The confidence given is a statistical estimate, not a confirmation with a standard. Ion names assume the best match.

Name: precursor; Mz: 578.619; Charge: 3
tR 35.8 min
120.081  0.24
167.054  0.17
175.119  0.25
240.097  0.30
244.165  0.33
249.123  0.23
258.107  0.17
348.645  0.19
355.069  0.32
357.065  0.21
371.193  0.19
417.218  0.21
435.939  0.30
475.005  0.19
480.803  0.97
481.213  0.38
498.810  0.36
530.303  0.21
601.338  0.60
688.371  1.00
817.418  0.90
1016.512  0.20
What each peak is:
| m/z | ion |
|---|---|
| 175.119 | y1 |
| 417.218 | y3 |
| 530.303 | y4 |
| 601.338 | y5 |
| 688.371 | y6 |
| 817.418 | y7 |
| 1016.512 | y9 |
| 249.123 | a2 |
| 240.097 | internal EQ-H2O |
| 258.107 | internal EQ |
| 371.193 | internal QEL |
| 120.081 | immonium F |
Proposed peptides:
  FEQELAAQESALNQR (high)
Formula: C73H116N22O27; Monoisotopic mass: 1732.8380 Da; Cleavages seen: 7 of 14; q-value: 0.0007; Residues the ladder does not order: F1-A6, A7-Q8, N13-Q14

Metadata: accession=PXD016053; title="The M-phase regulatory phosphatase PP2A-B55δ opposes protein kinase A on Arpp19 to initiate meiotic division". Sample source (organism): Xenopus laevis. The proteins were cleaved with trypsin. Spectrometer: Q Exactive Plus.